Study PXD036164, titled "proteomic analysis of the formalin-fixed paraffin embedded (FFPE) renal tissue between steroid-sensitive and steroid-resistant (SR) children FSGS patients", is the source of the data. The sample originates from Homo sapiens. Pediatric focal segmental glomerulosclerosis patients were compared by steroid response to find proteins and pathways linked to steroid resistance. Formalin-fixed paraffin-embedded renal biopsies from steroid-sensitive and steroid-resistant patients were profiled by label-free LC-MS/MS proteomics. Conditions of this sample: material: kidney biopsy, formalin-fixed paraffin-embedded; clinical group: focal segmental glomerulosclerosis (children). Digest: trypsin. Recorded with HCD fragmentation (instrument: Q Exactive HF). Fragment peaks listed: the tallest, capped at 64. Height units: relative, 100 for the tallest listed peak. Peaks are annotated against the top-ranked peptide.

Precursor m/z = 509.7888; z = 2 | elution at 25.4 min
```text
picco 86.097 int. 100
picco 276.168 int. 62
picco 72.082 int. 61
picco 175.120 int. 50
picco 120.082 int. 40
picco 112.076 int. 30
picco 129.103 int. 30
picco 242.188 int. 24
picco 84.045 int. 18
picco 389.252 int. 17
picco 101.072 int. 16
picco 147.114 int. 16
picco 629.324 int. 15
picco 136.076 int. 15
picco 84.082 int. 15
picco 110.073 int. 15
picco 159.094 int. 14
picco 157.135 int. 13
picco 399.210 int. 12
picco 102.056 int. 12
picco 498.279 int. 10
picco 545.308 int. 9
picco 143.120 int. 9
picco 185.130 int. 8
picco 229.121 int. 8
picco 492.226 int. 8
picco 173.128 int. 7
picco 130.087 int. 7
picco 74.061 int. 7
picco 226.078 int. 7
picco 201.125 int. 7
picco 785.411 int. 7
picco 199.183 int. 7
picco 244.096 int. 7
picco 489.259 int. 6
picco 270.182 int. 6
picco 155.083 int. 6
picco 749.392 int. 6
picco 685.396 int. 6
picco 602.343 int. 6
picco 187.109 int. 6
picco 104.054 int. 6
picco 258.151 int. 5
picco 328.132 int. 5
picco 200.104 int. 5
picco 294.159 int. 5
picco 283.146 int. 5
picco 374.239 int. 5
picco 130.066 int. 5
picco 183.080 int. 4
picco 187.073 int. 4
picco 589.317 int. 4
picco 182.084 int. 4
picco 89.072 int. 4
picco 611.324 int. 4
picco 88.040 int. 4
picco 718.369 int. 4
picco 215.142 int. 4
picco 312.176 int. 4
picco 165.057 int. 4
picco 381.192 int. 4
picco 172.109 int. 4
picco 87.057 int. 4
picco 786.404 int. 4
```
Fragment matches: y1 (147.114) | y3 (374.239) | y4 (489.259) | y5 (602.343) | y6 (749.392) | b2 (270.182) | y1-NH3 (130.087) | b3-H2O (399.210) | a1 (129.103) | a2 (242.188) | K-NH3 immonium (84.082) | L/I immonium (86.097) | N immonium (87.057) | D immonium (88.040) | M immonium (104.054)
Top candidate: K(fo)LM(ox)LDLNK (tentative, 45%); else other (tentative, 55%)
Neutral mass: 1017.563 Da